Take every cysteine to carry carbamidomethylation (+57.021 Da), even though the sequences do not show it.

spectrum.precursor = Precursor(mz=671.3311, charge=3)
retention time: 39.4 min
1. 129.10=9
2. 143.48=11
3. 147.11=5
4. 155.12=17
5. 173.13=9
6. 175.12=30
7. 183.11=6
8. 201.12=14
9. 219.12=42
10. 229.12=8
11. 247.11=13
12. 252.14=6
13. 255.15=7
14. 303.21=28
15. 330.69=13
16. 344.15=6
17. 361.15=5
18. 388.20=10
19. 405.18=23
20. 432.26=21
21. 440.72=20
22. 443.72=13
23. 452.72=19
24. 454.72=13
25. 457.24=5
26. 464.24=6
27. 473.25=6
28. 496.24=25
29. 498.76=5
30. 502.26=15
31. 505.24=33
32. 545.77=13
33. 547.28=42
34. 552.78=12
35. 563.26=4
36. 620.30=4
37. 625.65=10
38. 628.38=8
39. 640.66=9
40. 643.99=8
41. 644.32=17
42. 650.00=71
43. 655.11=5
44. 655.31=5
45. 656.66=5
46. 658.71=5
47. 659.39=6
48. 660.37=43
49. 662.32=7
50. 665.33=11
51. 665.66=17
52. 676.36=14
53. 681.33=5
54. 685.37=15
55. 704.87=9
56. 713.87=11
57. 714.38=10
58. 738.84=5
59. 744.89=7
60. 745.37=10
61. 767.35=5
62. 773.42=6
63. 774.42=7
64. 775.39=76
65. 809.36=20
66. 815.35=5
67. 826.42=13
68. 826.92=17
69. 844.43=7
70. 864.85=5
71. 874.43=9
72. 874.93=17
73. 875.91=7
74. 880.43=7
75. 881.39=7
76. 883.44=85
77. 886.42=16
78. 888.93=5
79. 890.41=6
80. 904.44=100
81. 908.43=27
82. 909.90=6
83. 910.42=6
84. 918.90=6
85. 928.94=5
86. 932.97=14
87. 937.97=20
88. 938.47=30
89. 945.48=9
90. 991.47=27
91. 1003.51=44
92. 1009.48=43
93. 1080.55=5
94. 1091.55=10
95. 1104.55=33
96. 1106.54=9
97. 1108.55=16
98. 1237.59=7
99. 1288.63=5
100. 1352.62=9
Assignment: M[Oxidation]VNYREVTVEDLDEKR (99%)
PTMs: oxidation on M1 | Calculated monoisotopic mass: 2010.9681 Da | Error: +1.7 ppm | Matched intensity: 74% | Cleavages seen: 14 of 15 | From protein: Chromosome condensation protein dpy-27 (dpy-27, P48996) | Position in protein: 857-872 | Protein's organism: Caenorhabditis elegans | Neutral mass: 2010.971 Da
Annotated peaks: y1 175.12, y2 303.21, y3 432.26, y4 547.28, y5 660.37, y5^2 330.69, y6 775.39, y6^2 388.20, y7 904.44, y7^2 452.72, y8 1003.51, y8^2 502.26, y9 1104.55, y9^2 552.78, y12^2 744.89, y13^2 826.42, y14^2 883.44, y15^2 932.97, b2 247.11, b3 361.15, b6 809.36, b6^2 405.18, b7 908.43, b7^2 454.72, b8 1009.48, b8^2 505.24, b9 1108.55, b10 1237.59, b11 1352.62, y7-H2O 886.42, y7-H2O^2 443.72, y14-H2O^2 874.43, y14-NH3^2 874.93, b2-CH4SO 183.11, b7-CH4SO 844.43, b8-CH4SO 945.48, b8-H2O 991.47, b8-H2O^2 496.24, b9-H2O^2 545.77, a2 219.12, a7 880.43, a9 1080.55, precursor-CH4SO^3 650.00, precursor-H2O^3 665.33, precursor-NH3^3 665.66, int VT-CO 173.13, int VT 201.12, int EV 229.12, int VED 344.15, int NYRE 563.26, y13^2 13C 826.92

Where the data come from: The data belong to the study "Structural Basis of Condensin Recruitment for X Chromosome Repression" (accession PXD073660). The sample was sourced from Caenorhabditis elegans. The study asks how the C. elegans dosage compensation condensin IDC is recruited to the X chromosomes and identifies SDC-3 as an adaptor binding the DPY-27 elbow. Purified recombinant condensin IDC subcomplexes and SDC-3 fragments were cross-linked with BS3 and analysed by cross-linking mass spectrometry to support cryo-EM structural modelling. Cleavage enzyme: trypsin. Acquisition instrument: Orbitrap Ascend.